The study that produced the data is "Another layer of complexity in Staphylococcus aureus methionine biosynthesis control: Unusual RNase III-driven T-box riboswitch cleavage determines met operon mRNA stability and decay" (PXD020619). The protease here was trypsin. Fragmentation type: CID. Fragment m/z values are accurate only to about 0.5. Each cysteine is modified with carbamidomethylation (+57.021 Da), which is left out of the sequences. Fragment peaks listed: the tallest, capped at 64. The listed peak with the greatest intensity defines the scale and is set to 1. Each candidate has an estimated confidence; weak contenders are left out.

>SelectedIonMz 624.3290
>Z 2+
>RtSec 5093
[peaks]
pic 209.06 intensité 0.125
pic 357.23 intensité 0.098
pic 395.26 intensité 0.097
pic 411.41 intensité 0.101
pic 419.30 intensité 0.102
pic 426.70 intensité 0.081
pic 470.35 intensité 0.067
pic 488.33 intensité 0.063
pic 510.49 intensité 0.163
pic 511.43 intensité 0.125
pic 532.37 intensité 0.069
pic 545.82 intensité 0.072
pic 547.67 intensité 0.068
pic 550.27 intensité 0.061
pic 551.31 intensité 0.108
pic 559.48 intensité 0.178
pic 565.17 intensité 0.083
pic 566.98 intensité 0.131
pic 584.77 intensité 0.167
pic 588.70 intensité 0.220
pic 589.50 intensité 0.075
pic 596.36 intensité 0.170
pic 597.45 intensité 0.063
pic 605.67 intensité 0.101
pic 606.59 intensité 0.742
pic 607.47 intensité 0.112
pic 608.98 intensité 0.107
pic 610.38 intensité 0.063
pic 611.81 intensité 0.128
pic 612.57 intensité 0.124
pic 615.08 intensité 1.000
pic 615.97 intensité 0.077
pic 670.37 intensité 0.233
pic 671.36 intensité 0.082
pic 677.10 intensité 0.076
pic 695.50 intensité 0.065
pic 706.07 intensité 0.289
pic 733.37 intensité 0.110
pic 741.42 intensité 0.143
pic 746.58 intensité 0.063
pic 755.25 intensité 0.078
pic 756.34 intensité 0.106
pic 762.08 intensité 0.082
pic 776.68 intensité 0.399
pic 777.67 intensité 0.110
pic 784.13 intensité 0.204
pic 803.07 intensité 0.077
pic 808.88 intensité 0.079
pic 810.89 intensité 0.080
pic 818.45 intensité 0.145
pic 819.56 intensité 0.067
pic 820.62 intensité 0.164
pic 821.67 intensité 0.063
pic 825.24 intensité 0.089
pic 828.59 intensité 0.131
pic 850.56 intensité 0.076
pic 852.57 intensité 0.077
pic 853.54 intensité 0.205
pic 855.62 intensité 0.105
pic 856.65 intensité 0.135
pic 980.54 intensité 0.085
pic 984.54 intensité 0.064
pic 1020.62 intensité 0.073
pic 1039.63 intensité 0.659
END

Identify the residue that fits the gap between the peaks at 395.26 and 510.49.
The spacing comes out at 115.23. That corresponds to aspartate (D), residue mass 115.03.

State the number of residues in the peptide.
The peptide has 10 residues.

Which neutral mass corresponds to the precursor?
1246.643 Da, where the mass equals 2 times (m/z − 1.00728).

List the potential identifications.
AHWDIVEELK(+8)
How sure: 99%
Close rivals: -

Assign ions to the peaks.
209.06: b2, 395.26: b3, 510.49: b4, 615.08: precursor-H2O(2+), 853.54: y7, 980.54: b8, 1039.63: y8

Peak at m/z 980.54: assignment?
m/z 980.54: b8, the first 8 residues (AHWDIVEE), charge 1+.

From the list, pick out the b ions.
b2, b3, b4 and b8.

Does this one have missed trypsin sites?
Zero.